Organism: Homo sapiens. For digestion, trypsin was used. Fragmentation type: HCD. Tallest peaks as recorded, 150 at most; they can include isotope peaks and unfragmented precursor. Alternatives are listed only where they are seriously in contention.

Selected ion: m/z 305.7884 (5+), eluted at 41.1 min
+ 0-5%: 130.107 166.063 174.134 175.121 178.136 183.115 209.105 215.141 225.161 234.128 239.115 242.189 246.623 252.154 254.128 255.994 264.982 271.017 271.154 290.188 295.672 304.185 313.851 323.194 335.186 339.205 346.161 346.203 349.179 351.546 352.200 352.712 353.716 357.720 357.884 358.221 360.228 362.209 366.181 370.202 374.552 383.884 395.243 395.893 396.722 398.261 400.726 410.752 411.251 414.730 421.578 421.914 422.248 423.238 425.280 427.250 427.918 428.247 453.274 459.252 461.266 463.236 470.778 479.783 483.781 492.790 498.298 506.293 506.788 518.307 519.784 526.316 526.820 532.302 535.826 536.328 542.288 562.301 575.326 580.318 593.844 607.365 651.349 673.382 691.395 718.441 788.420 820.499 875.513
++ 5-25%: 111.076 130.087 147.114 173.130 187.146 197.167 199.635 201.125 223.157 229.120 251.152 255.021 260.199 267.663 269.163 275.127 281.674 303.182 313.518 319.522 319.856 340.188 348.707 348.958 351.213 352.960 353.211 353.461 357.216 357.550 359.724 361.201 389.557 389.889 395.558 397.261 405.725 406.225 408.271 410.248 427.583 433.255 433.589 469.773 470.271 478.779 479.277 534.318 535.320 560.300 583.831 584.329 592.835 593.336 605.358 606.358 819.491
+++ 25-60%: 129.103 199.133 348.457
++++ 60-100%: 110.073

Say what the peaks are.
147.114 y1
260.199 y2
397.261 y3
199.133 y3++
534.318 y4
267.663 y4++
605.358 y5
303.182 y5++
718.441 y6
359.724 y6++
819.491 y7
410.248 y7++
478.779 y8++
319.522 y8+++
357.216 y9+++
592.835 y10++
395.558 y10+++
433.255 y11+++
129.103 y1-H2O
130.087 y1-NH3
242.189 y2-H2O
351.213 y6-NH3++
469.773 y8-H2O++
526.316 y9-H2O++
583.831 y10-H2O++
187.146 internal-TL-CO
201.125 internal-LD-CO
209.105 internal-AH
215.141 internal-TL
223.157 internal-IH-CO
229.120 internal-LD
239.115 internal-HT
251.152 internal-IH
275.127 internal-HH
352.200 internal-IHT
366.181 internal-DIH
423.238 internal-HTLA
459.252 internal-LAHH
110.073 immonium H
111.076 immonium H isotope
130.107 y1-H2O isotope
199.635 y3++ isotope
252.154 internal-IH isotope
319.856 y8+++ isotope
357.550 y9+++ isotope
357.884 y9+++ 2nd isotope
358.221 y9+++ 3rd isotope
360.228 y6++ isotope
395.893 y10+++ isotope
398.261 y3 isotope
410.752 y7++ isotope
411.251 y7++ 2nd isotope
433.589 y11+++ isotope
470.271 y8-H2O++ isotope
470.778 y8-H2O++ 2nd isotope
479.277 y8++ isotope
479.783 y8++ 2nd isotope
526.820 y9-H2O++ isotope
584.329 y10-H2O++ isotope
593.336 y10++ isotope
606.358 y5 isotope
607.365 y5 2nd isotope
820.499 y7 isotope

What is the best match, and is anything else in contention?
{"VKLDIHTLAHHLK": 0.99}